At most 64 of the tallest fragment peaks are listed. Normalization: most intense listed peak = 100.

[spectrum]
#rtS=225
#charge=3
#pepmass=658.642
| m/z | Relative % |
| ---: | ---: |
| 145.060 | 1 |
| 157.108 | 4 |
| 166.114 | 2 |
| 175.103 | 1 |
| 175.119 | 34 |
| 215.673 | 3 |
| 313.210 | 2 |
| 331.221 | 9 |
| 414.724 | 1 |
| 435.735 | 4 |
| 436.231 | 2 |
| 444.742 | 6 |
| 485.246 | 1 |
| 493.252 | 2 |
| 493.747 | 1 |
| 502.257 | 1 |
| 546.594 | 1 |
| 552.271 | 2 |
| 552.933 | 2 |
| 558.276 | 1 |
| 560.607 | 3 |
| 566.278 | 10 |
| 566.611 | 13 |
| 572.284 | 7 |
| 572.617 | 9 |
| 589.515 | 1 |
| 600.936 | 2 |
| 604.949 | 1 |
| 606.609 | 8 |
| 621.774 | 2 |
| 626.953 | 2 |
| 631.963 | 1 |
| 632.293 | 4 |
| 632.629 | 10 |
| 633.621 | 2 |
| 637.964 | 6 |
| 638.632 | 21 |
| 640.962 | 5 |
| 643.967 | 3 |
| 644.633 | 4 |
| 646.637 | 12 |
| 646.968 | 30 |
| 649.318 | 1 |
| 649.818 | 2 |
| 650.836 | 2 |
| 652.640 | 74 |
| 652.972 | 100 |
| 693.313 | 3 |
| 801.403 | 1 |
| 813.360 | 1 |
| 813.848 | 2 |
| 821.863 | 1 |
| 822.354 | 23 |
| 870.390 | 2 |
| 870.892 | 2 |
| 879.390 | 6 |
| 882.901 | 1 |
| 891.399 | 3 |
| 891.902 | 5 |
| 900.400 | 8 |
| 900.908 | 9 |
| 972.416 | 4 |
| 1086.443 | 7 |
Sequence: SGDGGERPTNDRQGTDRR
Probability: 0.90
Close rivals: none in contention
Elemental formula: C74H124N32O32 | Theoretical neutral mass: 1972.9059 Da | Intensity explained: 65% | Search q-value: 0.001 | From protein: Transcription termination factor Rho (rho, Q0RD98)
Ion assignments:
175.119  y1
331.221  y2
166.114  y2 2+
444.742  y7 2+
502.257  y8 2+
572.284  y15 3+
145.060  b2
1086.443  b11
621.774  b12 2+
822.354  b16 2+
900.400  b17 2+
157.108  y1-H2O
313.210  y2-H2O
435.735  y7-H2O 2+
436.231  y7-NH3 2+
493.252  y8-H2O 2+
493.747  y8-NH3 2+
649.318  y11-H2O 2+
649.818  y11-NH3 2+
813.360  b16-H2O 2+
813.848  b16-NH3 2+
891.399  b17-H2O 2+
891.902  b17-NH3 2+
652.640  precursor-H2O 3+
652.972  precursor-NH3 3+
572.617  y15 3+ M+1
900.908  b17 2+ M+1

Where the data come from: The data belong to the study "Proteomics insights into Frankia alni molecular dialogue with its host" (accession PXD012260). The sample derives from Frankia alni ACN14a. Conditions of this sample: strain: ACN14a. Protease: trypsin. Instrument: Q Exactive.